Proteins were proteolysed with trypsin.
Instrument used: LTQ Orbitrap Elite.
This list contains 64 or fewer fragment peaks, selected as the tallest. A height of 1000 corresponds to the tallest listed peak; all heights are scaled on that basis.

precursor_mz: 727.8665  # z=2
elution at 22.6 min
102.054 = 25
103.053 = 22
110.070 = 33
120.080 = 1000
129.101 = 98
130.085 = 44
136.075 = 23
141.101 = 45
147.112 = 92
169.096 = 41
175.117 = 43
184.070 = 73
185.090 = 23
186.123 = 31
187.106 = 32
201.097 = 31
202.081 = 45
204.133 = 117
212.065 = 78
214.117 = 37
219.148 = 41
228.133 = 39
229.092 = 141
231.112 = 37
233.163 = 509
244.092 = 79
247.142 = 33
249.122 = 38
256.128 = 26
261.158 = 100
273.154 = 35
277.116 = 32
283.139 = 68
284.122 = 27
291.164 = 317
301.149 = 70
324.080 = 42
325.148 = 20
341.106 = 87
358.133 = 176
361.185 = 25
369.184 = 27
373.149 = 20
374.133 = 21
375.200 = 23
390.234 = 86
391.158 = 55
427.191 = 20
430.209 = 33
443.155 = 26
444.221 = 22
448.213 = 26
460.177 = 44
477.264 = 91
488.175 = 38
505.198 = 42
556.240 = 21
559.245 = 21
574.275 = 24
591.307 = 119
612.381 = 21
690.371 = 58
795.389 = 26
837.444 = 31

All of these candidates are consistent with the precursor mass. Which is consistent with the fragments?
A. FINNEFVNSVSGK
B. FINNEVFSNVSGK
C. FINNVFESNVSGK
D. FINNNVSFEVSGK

Result: A, FINNEFVNSVSGK.

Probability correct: 99%
Peak identities: 102.054: imm(E), 120.080: imm(F), 129.101: y1-H2O+, 130.085: y1-NH3+, 147.112: y1+, 184.070: int(NS-H2O), 186.123: y2-H2O+, 187.106: y2-NH3+, 201.097: int(NN-CO), 202.081: int(NS), 204.133: y2+, 214.117: int(VN), 219.148: int(FV-CO), 228.133: int(IN), 229.092: int(NN), 233.163: a2+, 244.092: int(NE), 247.142: int(FV), 249.122: int(EF-CO), 261.158: b2+, 273.154: y3-H2O+, 277.116: int(EF), 283.139: int(VNS-H2O), 291.164: y3+, 301.149: int(VNS), 358.133: int(NNE), 361.185: int(FVN), 373.149: int(NEF-H2O), 375.200: b3+, 390.234: y4+, 391.158: int(NEF), 448.213: int(FVNS), 477.264: y5+, 505.198: int(NNEF), 574.275: y6-NH3+, 591.307: y6+, 690.371: y7+, 837.444: y8+